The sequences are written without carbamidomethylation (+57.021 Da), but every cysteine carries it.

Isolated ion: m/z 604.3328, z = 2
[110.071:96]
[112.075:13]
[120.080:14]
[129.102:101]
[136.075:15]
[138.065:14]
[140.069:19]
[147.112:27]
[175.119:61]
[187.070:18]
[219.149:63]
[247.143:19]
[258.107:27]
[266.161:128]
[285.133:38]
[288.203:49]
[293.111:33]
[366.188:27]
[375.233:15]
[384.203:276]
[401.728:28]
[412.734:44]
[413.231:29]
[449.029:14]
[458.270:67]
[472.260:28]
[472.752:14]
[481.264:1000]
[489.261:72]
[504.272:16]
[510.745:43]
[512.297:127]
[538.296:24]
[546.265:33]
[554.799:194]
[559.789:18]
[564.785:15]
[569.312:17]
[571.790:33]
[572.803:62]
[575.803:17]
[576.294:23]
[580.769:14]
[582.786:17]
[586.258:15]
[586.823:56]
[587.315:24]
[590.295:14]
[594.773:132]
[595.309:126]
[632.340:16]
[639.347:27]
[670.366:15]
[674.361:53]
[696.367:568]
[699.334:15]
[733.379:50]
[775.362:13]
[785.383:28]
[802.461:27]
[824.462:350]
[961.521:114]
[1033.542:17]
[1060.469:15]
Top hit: VFHKGTYSLR
How sure: 99%
Intensity explained: 72%
Measured neutral mass: 1206.651 Da
Residues whose order the peaks leave open: none
Annotated peaks: 481.264 is y8++; 696.367 is y6; 824.462 is y7; 384.203 is b3; 554.799 is y9++; 266.161 is internal HK; 512.297 is b4; 961.521 is y8; 110.071 is Imm-H; 219.149 is a2; 175.119 is y1; 288.203 is y2; 412.734 is y7++; 285.133 is internal FH; 413.231 is internal FHK; 472.260 is y8-H2O++; 639.347 is y5; 366.188 is b3-H2O; 538.296 is y4; 247.143 is b2; 1033.542 is b9; 136.075 is Imm-Y; 375.233 is y3; 670.366 is b6; 472.752 is y8-NH3++; 120.080 is Imm-F

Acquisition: Recorded for this sample: run type: standard. Fragment ions were generated by HCD. Origin: chemical peptide synthesis.